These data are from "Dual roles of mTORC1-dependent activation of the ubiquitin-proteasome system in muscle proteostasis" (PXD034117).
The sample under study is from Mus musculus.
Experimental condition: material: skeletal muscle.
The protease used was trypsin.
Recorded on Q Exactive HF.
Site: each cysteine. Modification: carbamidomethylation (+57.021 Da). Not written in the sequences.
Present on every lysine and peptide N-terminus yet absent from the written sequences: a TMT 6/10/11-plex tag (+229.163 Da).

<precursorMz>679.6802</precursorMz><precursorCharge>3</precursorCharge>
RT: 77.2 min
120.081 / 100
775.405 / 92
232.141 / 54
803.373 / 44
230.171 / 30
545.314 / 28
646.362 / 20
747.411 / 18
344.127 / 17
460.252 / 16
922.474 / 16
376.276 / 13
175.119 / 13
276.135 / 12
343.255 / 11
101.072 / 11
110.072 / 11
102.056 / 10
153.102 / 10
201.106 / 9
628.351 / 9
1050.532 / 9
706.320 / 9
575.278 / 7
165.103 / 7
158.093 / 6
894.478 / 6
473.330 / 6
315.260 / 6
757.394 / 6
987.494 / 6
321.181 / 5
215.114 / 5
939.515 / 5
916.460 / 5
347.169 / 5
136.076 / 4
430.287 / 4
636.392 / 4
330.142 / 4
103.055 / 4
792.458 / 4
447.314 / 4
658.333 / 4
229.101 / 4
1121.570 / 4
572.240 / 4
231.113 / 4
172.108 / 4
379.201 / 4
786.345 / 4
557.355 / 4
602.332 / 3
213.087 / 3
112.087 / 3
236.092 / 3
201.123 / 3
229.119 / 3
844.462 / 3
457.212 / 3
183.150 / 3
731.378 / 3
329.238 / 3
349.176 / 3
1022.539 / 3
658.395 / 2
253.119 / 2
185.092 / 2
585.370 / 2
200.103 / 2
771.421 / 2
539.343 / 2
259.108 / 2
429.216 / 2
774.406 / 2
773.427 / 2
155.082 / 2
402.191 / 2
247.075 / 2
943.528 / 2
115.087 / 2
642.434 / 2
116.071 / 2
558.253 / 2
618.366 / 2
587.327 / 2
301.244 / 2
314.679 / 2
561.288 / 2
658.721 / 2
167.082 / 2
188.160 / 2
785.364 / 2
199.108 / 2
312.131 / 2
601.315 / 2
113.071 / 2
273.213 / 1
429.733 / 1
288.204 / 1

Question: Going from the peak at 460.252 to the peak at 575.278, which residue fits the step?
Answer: The peaks are 115.026 apart, matching aspartate (D) with residue mass 115.027.

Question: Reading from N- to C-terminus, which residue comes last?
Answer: Arginine (R).

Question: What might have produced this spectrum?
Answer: ISDTEFQALPMDLDGR
ID confidence: 99%

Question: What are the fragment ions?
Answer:
* 101.07 = imm Q
* 102.06 = imm E
* 112.09 = imm R-17
* 120.08 = imm F
* 158.09 = y1-17
* 172.11 = QA-28 internal
* 175.12 = y1
* 200.10 = QA internal
* 201.11 = PM-28 internal
* 201.12 = DL-28 internal
* 215.11 = y2-17
* 229.10 = PM internal
* 229.12 = DL internal
* 230.17 = cleaved tag
* 232.14 = y2
* 247.08 = MD internal
* 276.14 = FQ internal
* 315.26 = a1
* 330.14 = y3-17
* 343.26 = b1
* 344.13 = PMD internal
* 347.17 = y3
* 402.19 = y7(2+)
* 430.29 = b2
* 457.21 = LPMD internal
* 460.25 = y4
* 545.31 = b3
* 558.25 = y5-17
* 572.24 = PMDLD internal
* 575.28 = y5
* 618.37 = a4
* 628.35 = b4-18
* 646.36 = b4
* 706.32 = y6
* 747.41 = a5
* 757.39 = b5-18
* 775.41 = b5
* 785.36 = y7-18
* 786.35 = y7-17
* 803.37 = y7
* 894.48 = a6
* 916.46 = y8
* 922.47 = b6
* 987.49 = y9
* 1022.54 = a7
* 1050.53 = b7
* 1121.57 = b8

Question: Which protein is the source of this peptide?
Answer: Integrin alpha-7 (Itga7, Q61738), residues 702 to 717.

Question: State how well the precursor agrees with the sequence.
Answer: The theoretical m/z is 679.6769, which gives an error of +4.9 ppm.

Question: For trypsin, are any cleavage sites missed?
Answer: None were missed.